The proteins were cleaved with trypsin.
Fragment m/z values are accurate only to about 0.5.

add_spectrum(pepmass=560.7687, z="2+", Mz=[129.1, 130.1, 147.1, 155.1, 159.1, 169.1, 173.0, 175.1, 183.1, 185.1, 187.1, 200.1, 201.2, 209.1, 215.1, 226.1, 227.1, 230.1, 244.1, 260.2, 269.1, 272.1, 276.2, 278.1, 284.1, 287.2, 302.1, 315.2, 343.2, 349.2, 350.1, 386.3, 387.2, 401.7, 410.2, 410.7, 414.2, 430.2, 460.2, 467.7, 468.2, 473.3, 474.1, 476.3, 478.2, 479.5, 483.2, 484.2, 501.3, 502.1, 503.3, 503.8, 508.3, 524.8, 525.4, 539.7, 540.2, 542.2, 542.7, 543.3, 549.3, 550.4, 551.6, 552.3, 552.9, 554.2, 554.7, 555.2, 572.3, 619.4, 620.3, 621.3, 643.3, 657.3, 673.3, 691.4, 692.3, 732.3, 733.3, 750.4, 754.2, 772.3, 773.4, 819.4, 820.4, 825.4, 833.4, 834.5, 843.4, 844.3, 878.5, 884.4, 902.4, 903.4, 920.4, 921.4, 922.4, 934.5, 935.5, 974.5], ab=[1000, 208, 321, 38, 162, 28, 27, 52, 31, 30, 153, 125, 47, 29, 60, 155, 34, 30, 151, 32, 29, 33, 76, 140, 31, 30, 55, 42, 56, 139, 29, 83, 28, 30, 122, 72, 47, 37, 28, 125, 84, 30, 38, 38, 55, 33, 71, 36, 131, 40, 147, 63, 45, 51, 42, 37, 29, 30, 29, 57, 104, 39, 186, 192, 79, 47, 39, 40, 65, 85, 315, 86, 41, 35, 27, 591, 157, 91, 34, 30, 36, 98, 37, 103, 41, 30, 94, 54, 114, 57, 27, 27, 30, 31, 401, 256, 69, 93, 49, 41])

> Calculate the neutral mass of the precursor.
1119.523 Da, found by subtracting 1.00728 from the m/z and multiplying the difference by 2.

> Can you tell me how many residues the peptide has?
11 residues long.

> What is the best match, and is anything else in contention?
QLGMAAAESDK
Estimated confidence: high, 95%
Lower-ranked matches: none in contention

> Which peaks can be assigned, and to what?
y1	147.1
y3	349.2
y4	478.2
y5	549.3
y6	620.3
y7	691.4
b4	430.2
b5	501.3
b6	572.3
b7	643.3
b8	772.3
y1-18	129.1
y2-18	244.1
y4-18	460.2
y7-18	673.3
b5-18	483.2
b6-18	554.2
a5	473.3
prec-18(2+)	551.6
y3 13C	350.1
b5 13C	502.1
y5 13C	550.4
y6 13C	621.3
y7 13C	692.3
b8 13C	773.4

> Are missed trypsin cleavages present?
No, none.

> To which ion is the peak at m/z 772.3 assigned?
m/z 772.3 is b8: the first 8 residues (QLGMAAAE), charge 1+.

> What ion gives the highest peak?
It is y1-18 at m/z 129.1: the last residue (K), charge 1+ after loss of water.

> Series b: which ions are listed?
b4, b5, b6, b7 and b8.